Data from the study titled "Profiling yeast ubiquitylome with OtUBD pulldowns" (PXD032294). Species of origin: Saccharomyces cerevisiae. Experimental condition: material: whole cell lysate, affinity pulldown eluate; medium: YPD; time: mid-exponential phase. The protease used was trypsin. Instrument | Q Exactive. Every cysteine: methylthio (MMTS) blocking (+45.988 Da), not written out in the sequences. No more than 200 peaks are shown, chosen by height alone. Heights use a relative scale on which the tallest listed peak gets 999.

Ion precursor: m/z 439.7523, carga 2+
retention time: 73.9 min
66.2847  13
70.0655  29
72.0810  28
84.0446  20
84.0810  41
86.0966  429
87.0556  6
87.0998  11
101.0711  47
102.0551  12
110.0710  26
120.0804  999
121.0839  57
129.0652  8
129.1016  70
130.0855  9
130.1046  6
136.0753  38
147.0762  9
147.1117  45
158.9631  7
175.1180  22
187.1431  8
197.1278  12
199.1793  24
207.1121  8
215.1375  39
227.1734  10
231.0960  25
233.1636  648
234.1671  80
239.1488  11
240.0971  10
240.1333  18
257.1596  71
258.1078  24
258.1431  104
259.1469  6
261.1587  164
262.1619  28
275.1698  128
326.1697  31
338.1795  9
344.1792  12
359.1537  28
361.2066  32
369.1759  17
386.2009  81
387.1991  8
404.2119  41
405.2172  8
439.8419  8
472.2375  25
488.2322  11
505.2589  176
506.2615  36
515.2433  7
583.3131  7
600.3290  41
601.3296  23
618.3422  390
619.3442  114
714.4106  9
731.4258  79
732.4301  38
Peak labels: F immonium = 120.0804, a2 = 233.1636, L/I immonium = 86.0966, y5 = 618.3422, y4 = 505.2589, b2 = 261.1587, y2 = 275.1698, y5 M+1 = 619.3442, y2-NH3 = 258.1431, y3-H2O = 386.2009, a2 M+1 = 234.1671, y6 = 731.4258, y2-H2O = 257.1596, y1-H2O = 129.1016, F immonium M+1 = 121.0839, Q immonium = 101.0711, y1 = 147.1117, K-NH3 immonium = 84.0810, y5-H2O = 600.3290, y3 = 404.2119, internal-LT = 215.1375, y6 M+1 = 732.4301, y4 M+1 = 506.2615, internal-LTE-H2O = 326.1697, b2 M+1 = 262.1619, internal-TEQ = 359.1537, internal-TE = 231.0960, internal-LTEQ = 472.2375, internal-LL-CO = 199.1793, internal-EQ = 258.1078, y5-H2O M+1 = 601.3296, E-H2O immonium = 84.0446, internal-LTE = 344.1792, internal-LT-H2O = 197.1278, E immonium = 102.0551, L/I immonium M+1 = 87.0998, y4-NH3 = 488.2322, internal-EQ-H2O = 240.0971, internal-LL = 227.1734, y1-NH3 = 130.0855, internal-LT-CO = 187.1431, y3 M+1 = 405.2172, y2-NH3 M+1 = 259.1469, y1-H2O M+1 = 130.1046
Ranked matches: {"FLLTEQK": "99%"}
Modified residues: none | Calculated monoisotopic mass: 877.4909 Da | Explained intensity: 93% | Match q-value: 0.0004 | Source protein: Arrestin-related trafficking adapter 3 (ALY2, P47029) | Position in protein: 424-430 | Neutral mass: 877.490 Da